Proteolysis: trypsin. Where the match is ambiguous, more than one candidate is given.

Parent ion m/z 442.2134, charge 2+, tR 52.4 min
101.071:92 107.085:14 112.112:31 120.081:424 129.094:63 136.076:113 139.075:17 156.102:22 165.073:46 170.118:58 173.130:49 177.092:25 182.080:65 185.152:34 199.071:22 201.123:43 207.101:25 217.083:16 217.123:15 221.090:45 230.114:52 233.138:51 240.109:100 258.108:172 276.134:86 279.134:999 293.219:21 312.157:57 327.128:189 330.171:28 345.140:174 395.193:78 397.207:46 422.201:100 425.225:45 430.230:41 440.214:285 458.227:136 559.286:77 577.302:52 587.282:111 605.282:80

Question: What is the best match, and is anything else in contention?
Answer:
  QESLFPY: highly likely, 95%

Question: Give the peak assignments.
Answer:
ion	m/z
y1+ +Y	182.080
y2+ +P	279.134
b2+ +QE	258.108
b3+ +S	345.140
b4+ +L	458.227
b3-H2O+	327.128
b4-H2O+	440.214
b5-H2O+	587.282
a1+	101.071
a2+	230.114
a4+	430.230
int(SL-CO)	173.130
int(ES-H2O)	199.071
int(SL)	201.123
int(ES)	217.083
imm(F)	120.081
imm(Y)	136.076

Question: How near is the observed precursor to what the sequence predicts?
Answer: That is an error of -0.1 ppm, since the calculated m/z is 442.2134.